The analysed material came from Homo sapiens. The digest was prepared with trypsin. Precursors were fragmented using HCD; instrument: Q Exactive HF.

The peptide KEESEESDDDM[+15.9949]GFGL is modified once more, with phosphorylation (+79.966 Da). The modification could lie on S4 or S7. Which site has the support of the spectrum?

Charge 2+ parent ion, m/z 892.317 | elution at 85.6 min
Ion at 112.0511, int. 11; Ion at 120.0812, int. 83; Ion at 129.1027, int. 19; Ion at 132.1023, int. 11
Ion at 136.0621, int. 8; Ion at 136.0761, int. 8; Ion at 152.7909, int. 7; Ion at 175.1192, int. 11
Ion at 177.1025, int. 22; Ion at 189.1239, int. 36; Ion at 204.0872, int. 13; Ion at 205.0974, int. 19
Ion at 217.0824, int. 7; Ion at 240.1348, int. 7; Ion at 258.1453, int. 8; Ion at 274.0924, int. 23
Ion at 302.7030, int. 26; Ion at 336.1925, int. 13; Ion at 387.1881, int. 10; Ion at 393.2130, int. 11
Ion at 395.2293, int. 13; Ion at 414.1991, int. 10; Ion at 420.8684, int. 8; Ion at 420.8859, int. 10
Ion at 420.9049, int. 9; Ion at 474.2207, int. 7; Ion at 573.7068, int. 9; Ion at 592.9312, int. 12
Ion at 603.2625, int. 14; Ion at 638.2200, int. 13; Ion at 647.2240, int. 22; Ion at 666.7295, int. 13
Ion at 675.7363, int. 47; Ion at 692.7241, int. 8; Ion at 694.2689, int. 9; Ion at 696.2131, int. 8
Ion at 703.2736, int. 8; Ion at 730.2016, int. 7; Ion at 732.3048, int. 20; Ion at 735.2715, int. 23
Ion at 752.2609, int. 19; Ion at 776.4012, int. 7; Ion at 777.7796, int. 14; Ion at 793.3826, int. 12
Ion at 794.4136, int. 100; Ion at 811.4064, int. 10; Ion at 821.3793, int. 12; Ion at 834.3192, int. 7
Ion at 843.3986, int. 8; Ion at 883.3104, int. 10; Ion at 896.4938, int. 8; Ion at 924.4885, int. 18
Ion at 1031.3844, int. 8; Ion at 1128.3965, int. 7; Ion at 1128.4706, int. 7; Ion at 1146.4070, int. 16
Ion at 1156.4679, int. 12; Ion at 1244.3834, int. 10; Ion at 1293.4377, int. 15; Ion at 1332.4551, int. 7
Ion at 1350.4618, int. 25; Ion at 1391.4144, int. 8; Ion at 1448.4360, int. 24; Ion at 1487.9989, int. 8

It sits on S7: KEESEES[+79.9663]DDDM[+15.9949]GFGL. Take b4 at 474.2207, b5 at 603.2625 and b6 at 732.3048: this evidence fits S7 and not S4.

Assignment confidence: very strong
Assignments: 120.0812 = imm F | 132.1023 = y1 | 177.1025 = int GF-CO | 189.1239 = y2 | 205.0974 = int GF | 217.0824 = int ES | 240.1348 = b2-H2O | 258.1453 = b2 | 336.1925 = y3 | 387.1881 = b3 | 393.2130 = y4 | 474.2207 = b4 | 573.7068 = b10-H3PO4++ | 603.2625 = b5 | 647.2240 = b11-H3PO4++ | 675.7363 = b12-H3PO4++ | 696.2131 = b11++ | 732.3048 = b6 | 777.7796 = b14-H3PO4++ | 883.3104 = precursor-H2O++ | 1031.3844 = b9-H3PO4 | 1146.4070 = b10-H3PO4 | 1244.3834 = b10 | 1293.4377 = b11-H3PO4 | 1350.4618 = b12-H3PO4 | 1391.4144 = b11 | 1448.4360 = b12